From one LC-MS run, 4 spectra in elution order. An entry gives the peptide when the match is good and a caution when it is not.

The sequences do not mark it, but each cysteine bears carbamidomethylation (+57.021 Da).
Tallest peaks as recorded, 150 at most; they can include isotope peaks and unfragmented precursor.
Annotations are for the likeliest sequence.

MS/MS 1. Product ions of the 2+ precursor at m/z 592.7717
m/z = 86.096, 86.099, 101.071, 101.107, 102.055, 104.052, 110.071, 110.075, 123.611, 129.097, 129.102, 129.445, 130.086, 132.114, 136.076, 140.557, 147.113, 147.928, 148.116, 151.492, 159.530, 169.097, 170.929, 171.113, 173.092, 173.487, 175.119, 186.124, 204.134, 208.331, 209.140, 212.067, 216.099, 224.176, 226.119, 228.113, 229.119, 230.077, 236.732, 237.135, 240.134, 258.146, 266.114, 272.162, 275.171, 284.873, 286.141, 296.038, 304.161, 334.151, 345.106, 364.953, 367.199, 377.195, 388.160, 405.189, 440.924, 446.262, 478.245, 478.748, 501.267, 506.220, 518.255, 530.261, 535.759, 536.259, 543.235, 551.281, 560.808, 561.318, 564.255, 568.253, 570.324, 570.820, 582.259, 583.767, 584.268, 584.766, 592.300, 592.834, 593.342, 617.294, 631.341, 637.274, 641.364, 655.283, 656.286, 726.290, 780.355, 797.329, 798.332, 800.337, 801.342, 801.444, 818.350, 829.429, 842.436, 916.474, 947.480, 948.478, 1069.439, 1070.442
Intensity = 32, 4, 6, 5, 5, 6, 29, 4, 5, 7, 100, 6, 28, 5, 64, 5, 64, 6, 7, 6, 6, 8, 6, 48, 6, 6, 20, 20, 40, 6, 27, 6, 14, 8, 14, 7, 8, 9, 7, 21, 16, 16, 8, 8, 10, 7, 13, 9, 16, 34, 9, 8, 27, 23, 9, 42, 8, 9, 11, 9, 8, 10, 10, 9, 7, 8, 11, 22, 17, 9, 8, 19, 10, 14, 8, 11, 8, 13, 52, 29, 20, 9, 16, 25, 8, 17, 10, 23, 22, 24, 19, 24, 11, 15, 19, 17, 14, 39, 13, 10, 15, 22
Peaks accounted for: 129.102 (y1-H2O), 136.076 (imm(Y)), 147.113 (y1), 405.189 (b4), 204.134 (y2), 334.151 (b3), 110.071 (imm(H)), 130.086 (y1-NH3), 367.199 (y3), 637.274 (b6-H2O), 800.337 (b7-H2O), 377.195 (a4), 780.355 (y6), 186.124 (y2-H2O), 818.350 (b7), 568.253 (b5), 655.283 (b6), 543.235 (y9++), 801.342 (b7-H2O isotope), 583.767 (precursor-H2O++), 656.286 (b6 isotope), 617.294 (y5), 530.261 (y4), 169.097 (a2), 584.268 (precursor-H2O++ isotope), 148.116 (y1 isotope), 101.107 (imm(K))
Likeliest peptide: VD(-h2o)HAYSYYGK (0.85)

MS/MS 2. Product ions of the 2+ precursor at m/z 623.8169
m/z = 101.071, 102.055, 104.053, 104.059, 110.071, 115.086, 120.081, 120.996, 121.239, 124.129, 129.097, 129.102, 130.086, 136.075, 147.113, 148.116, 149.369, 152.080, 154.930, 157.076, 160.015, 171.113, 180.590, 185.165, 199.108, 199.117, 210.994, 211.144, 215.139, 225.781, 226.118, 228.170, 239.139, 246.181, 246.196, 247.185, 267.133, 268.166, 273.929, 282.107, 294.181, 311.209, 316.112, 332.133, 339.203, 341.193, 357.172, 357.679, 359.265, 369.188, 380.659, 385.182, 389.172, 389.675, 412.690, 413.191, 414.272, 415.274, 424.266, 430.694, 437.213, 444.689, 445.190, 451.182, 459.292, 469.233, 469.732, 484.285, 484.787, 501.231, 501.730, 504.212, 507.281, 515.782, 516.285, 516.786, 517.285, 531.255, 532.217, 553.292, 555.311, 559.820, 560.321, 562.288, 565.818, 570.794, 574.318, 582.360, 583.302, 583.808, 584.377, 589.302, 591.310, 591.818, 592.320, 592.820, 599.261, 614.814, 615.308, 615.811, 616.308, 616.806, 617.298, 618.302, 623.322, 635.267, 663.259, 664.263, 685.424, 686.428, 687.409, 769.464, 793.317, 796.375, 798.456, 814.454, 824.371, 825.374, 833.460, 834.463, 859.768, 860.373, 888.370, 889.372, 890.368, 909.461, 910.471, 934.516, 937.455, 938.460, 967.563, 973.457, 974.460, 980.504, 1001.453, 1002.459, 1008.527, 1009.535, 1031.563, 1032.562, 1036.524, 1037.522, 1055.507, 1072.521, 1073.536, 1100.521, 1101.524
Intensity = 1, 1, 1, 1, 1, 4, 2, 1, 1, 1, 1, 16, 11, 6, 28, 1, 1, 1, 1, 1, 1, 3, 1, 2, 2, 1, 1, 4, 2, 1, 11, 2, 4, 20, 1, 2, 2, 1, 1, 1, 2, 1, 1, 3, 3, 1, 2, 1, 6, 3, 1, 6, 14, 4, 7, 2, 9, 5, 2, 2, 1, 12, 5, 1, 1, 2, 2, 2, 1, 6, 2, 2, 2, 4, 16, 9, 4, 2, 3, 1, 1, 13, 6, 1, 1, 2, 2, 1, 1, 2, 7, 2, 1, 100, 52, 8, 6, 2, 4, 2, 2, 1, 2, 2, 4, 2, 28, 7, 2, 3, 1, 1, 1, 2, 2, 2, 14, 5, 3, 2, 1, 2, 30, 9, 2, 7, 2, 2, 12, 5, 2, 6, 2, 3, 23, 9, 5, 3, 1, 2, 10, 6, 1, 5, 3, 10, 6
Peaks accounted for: 591.818 (precursor-CH4SO++), 592.320 (precursor-CH4SO++ isotope), 888.370 (b7), 147.113 (y1), 663.259 (b5), 1001.453 (b8), 246.181 (y2), 129.102 (y1-H2O), 824.371 (b7-CH4SO), 444.689 (b7++), 937.455 (b8-CH4SO), 130.086 (y1-NH3), 1100.521 (b9), 1036.524 (b9-CH4SO), 889.372 (b7 isotope), 1002.459 (b8 isotope), 592.820 (precursor-CH4SO++ 2nd isotope), 664.263 (b5 isotope), 584.377 (y5), 973.457 (a8), 1101.524 (b9 isotope), 599.261 (b5-CH4SO), 1037.522 (b9-CH4SO isotope), 359.265 (y3), 501.231 (b8++), 385.182 (b3), 938.460 (b8-CH4SO isotope), 445.190 (b7++ isotope), 1072.521 (a9), 825.374 (b7-CH4SO isotope), 615.308 (precursor-NH3++), 332.133 (b5++), 532.217 (b4), 339.203 (int. PQL), 501.730 (b8++ isotope), 974.460 (a8 isotope), 860.373 (a7), 890.368 (b7 2nd isotope), 614.814 (precursor-H2O++), 247.185 (y2 isotope), 615.811 (precursor-NH3++ isotope), 228.170 (y2-H2O), 635.267 (a5), 798.456 (y7-CH4SO), 616.308 (precursor-NH3++ 2nd isotope), 380.659 (b6++), 148.116 (y1 isotope), 616.806 (precursor-NH3++ 3rd isotope), 199.117 (b1), 104.053 (imm(M)), 101.071 (imm(Q))
Likeliest peptide: (ac)-RADM(ox)MPQLVK (0.55) or (ac)-RADMM(ox)PQLVK (0.05)
The doubt is over which residue is modified.

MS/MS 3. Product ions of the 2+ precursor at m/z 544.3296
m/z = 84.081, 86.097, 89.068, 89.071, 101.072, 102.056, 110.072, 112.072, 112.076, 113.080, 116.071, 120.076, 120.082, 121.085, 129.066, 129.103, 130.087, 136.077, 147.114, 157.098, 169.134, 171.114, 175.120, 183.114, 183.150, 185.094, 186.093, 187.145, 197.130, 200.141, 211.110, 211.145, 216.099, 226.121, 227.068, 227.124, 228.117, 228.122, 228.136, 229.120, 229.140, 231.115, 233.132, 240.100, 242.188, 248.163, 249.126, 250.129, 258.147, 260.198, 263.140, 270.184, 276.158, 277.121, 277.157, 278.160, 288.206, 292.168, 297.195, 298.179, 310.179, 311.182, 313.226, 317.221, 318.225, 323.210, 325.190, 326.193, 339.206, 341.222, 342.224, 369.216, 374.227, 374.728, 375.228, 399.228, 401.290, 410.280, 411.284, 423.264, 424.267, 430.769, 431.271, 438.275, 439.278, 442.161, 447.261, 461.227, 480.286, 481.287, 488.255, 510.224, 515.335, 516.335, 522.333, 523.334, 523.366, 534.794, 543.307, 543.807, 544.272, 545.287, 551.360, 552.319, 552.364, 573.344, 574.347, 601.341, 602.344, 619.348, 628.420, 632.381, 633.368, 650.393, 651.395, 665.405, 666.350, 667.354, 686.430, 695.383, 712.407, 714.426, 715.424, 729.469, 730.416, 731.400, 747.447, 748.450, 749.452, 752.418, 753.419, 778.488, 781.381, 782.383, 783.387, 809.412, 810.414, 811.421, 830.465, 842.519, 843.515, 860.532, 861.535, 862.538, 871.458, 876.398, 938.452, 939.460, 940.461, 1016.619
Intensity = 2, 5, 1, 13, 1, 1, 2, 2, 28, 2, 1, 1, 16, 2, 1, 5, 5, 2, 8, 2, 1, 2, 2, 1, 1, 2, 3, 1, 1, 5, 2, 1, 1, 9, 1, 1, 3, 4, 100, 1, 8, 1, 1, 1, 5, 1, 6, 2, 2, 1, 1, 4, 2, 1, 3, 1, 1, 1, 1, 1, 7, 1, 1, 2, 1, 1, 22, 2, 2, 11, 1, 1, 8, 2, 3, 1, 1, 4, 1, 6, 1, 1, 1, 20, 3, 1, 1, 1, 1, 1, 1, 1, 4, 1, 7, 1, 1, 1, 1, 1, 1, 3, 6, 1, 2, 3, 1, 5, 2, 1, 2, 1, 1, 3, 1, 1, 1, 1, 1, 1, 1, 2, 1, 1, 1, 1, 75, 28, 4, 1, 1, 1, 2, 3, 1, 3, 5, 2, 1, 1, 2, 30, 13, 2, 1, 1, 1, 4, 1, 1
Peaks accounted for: 228.136 (b2), 747.447 (y6), 860.532 (y7), 748.450 (y6 isotope), 325.190 (int. PQV), 438.275 (b4), 861.535 (y7 isotope), 341.222 (b3), 226.121 (int. PQ), 229.140 (b2 isotope), 147.114 (y1), 374.227 (y6++), 310.179 (y2), 522.333 (y4), 423.264 (y3), 129.103 (y1-H2O), 601.341 (int. PQVIY), 200.141 (a2), 86.097 (imm(L/I)), 130.087 (y1-NH3), 242.188 (int. K(fo)L-CO), 410.280 (a4), 749.452 (y6 2nd isotope), 270.184 (int. K(fo)L), 439.278 (b4 isotope), 277.157 (int. IY), 650.393 (y5), 136.077 (imm(Y)), 211.110 (b2-NH3), 84.081 (imm(K-NH3)), 326.193 (int. PQV isotope), 374.728 (y6++ isotope), 602.344 (int. PQVIY isotope), 862.538 (y7 2nd isotope), 339.206 (int. LPQ), 665.405 (b6), 633.368 (y5-NH3), 430.769 (y7++), 101.072 (imm(Q)), 342.224 (b3 isotope), 313.226 (a3), 424.267 (y3 isotope), 523.334 (y4 isotope), 651.395 (y5 isotope), 411.284 (a4 isotope), 311.182 (y2 isotope), 431.271 (y7++ isotope), 292.168 (y2-H2O), 227.124 (int. PQ isotope), 1016.619 (y8), 211.145 (int. LP), 183.150 (int. LP-CO), 323.210 (b3-H2O), 778.488 (b7), 730.416 (y6-NH3)
Likeliest peptide: AK(fo)LPQVIYK (0.85)

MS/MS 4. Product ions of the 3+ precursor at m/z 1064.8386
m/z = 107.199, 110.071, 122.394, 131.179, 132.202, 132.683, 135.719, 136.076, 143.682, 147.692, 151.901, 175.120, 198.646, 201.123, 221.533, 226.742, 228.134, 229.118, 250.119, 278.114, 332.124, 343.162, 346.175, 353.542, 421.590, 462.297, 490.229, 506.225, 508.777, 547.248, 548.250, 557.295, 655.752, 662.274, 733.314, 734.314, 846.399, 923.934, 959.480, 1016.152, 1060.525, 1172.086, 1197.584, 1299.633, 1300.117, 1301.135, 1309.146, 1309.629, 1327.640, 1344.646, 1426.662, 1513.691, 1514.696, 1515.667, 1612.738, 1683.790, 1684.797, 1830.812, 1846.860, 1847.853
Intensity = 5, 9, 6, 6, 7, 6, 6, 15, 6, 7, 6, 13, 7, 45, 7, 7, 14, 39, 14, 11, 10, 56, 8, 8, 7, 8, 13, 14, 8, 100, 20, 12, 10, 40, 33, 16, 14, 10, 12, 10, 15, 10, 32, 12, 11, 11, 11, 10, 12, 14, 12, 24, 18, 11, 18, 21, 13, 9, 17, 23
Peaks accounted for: 547.248 (y5), 343.162 (b3), 201.123 (a2), 662.274 (y6), 229.118 (b2), 733.314 (y7), 1197.584 (y11), 1847.853 (y17), 548.250 (y5 isotope), 734.314 (y7 isotope), 1060.525 (y10), 136.076 (imm(Y)), 250.119 (int. NY-CO), 228.134 (int. LN), 506.225 (b4), 846.399 (y8), 175.120 (y1), 490.229 (y4), 959.480 (y9), 1299.633 (y25-H2O++), 278.114 (int. NY), 1300.117 (y25-NH3++), 110.071 (imm(H)), 1830.812 (y17-NH3)
Likeliest peptide: DLNYANGTGLINVYAVSDDHTLLAN(deam)GAEDR (0.90)

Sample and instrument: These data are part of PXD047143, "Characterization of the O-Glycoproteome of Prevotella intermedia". The sample originates from Prevotella intermedia ATCC 25611 = DSM 20706. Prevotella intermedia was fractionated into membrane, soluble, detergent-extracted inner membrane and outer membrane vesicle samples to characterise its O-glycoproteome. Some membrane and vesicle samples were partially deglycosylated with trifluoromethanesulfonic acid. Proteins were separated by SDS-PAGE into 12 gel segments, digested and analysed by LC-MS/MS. Recorded for this sample: strain: ATCC 25611. Digestion enzyme: trypsin. MS instrument: Orbitrap Fusion Lumos.